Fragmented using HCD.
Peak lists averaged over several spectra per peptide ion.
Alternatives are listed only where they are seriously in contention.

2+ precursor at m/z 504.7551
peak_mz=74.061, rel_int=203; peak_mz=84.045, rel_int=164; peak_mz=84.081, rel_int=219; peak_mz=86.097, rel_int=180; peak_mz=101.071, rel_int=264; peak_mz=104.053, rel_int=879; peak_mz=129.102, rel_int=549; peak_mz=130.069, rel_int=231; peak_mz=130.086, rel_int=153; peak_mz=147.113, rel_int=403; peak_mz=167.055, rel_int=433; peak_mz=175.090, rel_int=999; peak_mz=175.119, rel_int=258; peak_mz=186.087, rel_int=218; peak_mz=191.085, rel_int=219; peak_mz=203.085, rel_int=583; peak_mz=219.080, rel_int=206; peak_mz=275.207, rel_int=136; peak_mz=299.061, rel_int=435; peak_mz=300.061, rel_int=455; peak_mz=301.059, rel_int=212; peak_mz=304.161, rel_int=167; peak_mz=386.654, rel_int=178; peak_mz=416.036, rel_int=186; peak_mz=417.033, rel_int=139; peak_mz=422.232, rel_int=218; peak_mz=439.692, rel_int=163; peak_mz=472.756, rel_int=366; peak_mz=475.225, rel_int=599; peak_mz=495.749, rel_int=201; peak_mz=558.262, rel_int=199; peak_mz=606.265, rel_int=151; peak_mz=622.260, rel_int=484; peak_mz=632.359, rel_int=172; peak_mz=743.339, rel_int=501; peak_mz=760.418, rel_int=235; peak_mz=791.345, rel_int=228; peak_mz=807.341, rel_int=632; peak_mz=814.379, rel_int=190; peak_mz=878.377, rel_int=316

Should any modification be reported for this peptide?
Yes. To be listed: oxidation on M1.

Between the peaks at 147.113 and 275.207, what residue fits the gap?
With a residue mass of 128.095, lysine (K) matches the gap of 128.094.

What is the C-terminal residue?
Lysine, symbol K.

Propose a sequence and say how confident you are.
M[Oxidation]TQDELKK - 0.99

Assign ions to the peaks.
147.11 = y1+, 275.21 = y2+, 632.36 = y5+, 760.42 = y6+, 129.10 = y1-H2O+, 130.09 = y1-NH3+, 422.23 = y7-H2O++, 472.76 = parent-CH4SO++, 495.75 = parent-H2O++, 74.06 = imm T, 84.05 = imm E-H2O, 84.08 = imm K-NH3, 86.10 = imm L/I, 101.07 = imm Q, 104.05 = imm M

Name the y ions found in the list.
y1, y2, y5 and y6.

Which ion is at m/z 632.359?
The identity of the m/z 632.359 peak is y5+: the last 5 residues (DELKK), charge 1+.